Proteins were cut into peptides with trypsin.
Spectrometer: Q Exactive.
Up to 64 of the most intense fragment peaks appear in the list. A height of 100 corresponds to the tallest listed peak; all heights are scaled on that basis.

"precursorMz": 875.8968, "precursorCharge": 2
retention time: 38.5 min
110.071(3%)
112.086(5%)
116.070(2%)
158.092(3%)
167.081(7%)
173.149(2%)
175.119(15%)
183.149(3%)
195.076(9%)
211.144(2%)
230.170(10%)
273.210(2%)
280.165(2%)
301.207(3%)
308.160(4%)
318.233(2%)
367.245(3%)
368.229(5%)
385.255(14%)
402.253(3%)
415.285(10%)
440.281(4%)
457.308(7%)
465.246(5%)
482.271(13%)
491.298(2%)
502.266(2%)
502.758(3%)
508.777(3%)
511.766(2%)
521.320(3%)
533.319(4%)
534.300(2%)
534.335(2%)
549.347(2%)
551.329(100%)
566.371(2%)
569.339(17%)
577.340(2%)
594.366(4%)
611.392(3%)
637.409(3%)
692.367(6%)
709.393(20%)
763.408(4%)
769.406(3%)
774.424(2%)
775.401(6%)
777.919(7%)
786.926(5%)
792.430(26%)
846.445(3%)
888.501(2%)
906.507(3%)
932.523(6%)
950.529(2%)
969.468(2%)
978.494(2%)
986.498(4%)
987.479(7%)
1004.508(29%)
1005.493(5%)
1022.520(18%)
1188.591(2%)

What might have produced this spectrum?
* (+229.16)-ARHDT(+79.97)PDPS(+79.97)PLR | firm, 99%

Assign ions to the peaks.
175.119 y(1), 385.255 y(3), 301.207 b(1), 457.308 b(2), 594.366 b(3), 709.393 b(4), 158.092 y(1)-NH3, 367.245 y(3)-H2O, 368.229 y(3)-NH3, 551.329 y(5)-H3PO4, 763.408 y(7)-H3PO4, 440.281 b(2)-NH3, 577.340 b(3)-NH3, 692.367 b(4)-NH3, 792.430 b(5)-H3PO4, 1004.508 b(7)-H3PO4, 502.758 b(7)-H3PO4^2, 273.210 a(1), 566.371 a(3), 183.149 int. PL-CO, 211.144 int. PL, 110.071 immonium H, 112.086 immonium R-NH3, 230.170 cleaved tag

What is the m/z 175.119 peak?
You are looking at y(1) at m/z 175.119, which corresponds to the last residue (R), charge 1+.

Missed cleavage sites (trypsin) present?
1 (after R2).

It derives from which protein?
BUD13 homolog (BUD13, Q9BRD0), residues 155 to 166.